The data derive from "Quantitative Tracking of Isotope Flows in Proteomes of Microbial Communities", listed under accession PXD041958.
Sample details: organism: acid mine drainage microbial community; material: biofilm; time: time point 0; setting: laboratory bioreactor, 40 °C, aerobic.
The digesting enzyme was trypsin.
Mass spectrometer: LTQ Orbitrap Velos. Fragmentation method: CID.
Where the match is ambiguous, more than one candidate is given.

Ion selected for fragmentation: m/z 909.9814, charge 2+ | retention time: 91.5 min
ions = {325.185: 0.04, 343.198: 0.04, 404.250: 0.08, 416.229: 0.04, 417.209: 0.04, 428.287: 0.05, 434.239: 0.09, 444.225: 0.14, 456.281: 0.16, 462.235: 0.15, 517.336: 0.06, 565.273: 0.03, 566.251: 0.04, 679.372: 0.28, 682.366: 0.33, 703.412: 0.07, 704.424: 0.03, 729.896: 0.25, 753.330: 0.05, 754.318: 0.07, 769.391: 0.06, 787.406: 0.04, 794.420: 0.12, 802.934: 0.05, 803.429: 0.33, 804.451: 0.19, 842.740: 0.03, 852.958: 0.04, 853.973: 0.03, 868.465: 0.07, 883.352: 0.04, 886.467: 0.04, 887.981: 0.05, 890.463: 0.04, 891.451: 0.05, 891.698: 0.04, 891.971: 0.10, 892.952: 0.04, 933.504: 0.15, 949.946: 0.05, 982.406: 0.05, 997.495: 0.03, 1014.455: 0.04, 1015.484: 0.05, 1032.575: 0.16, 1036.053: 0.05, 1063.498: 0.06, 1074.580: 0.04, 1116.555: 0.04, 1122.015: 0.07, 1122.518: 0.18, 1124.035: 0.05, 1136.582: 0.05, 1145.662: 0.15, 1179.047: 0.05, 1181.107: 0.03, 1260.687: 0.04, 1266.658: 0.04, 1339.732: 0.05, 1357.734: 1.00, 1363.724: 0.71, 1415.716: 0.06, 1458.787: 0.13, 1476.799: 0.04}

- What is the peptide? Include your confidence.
  1. GGVFTPDLVETWIKEK (99%)

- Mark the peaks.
  y3+ = 404.25, y4+ = 517.34, y5+ = 703.41, y6+ = 804.45, y7+ = 933.50, y8+ = 1032.58, y9+ = 1145.66, y10+ = 1260.69, y11+ = 1357.73, y11++ = 679.37, y12+ = 1458.79, y12++ = 729.90, y13++ = 803.43, y14++ = 852.96, b5+ = 462.24, b8+ = 787.41, b9+ = 886.47, b11+ = 1116.56, b13+ = 1415.72, y11-H2O+ = 1339.73, y13-H2O++ = 794.42, b5-H2O+ = 444.23, b8-H2O+ = 769.39, b9-H2O+ = 868.47, b10-H2O+ = 997.50, a5+ = 434.24

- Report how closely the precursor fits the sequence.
  Computed m/z 909.9855, giving -4.5 ppm error.

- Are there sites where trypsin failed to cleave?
  Yes: after K14 (1 in all).

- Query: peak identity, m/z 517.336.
  Ion y4+ is the peak at m/z 517.336: the last 4 residues (IKEK), charge 1+.